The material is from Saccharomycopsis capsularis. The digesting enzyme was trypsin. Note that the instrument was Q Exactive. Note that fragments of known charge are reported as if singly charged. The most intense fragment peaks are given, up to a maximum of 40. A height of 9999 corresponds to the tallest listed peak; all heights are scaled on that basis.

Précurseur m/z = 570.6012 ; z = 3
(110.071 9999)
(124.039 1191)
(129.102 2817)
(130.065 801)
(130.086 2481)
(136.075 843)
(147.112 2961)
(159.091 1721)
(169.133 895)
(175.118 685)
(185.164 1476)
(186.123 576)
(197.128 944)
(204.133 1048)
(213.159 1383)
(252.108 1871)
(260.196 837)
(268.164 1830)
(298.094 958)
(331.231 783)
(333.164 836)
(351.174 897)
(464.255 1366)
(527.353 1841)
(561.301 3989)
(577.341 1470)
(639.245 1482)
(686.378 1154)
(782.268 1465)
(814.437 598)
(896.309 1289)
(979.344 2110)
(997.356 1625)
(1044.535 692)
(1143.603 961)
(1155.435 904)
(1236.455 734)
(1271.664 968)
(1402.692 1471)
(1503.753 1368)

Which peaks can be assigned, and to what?
147.11 [y1 +K]; 260.20 [y2 +L]; 331.23 [y3 +A]; 527.35 [y5 +PV]; 298.09 [b2 +HC[+57.0215]]; 782.27 [b6]; 896.31 [b7 +N]; 997.36 [b8 +T]; 129.10 [y1-H2O]; 130.09 [y1-NH3]; 979.34 [b8-H2O]; 169.13 [internal PV-CO]; 197.13 [internal PV]; 268.16 [internal PVA]; 110.07 [imm(H)]; 159.09 [imm(W)]

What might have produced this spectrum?
HC[+57.0215]MTHDNTWPVALK
Conf.: 99%
Next best: n/a

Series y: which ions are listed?
y1, y2, y3 and y5.

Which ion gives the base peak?
m/z: 110.071 | Ion: imm(H) | Description: the immonium ion of histidine